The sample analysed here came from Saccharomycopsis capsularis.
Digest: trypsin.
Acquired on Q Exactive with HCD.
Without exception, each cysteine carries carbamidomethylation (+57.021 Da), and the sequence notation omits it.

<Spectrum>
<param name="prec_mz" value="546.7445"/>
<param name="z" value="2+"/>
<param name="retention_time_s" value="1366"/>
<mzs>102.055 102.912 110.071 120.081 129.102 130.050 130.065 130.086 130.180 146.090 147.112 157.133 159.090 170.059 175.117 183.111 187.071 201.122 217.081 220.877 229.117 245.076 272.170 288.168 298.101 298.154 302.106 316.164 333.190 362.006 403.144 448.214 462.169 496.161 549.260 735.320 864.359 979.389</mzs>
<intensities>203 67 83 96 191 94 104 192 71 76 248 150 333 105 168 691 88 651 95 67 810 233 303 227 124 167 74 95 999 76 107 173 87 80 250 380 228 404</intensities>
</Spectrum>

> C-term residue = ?
Lysine [K].

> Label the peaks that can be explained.
147.11 (y_1 +K), 333.19 (y_2 +W), 448.21 (y_3 +D), 549.26 (y_4 +T), 735.32 (y_6 +GE), 864.36 (y_7 +E), 979.39 (y_8 +D), 229.12 (b_2 +LD), 129.10 (y_1-18), 130.09 (y_1-17), 316.16 (y_2-17), 201.12 (a_2), 187.07 (int. EG), 217.08 (int. TD), 245.08 (int. DE), 403.14 (int. GETD), 102.06 (immonium E), 159.09 (immonium W)

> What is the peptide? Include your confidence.
LDEGETDWK
Confidence: 0.99

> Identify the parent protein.
Inorganic pyrophosphatase (DASC09_063420, A0AAV5QVN7, Saccharomycopsis crataegensis), residues 147 to 155.

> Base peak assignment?
The peak at m/z 333.190 is the ion y_2, which here means the last 2 residues (WK), charge 1+.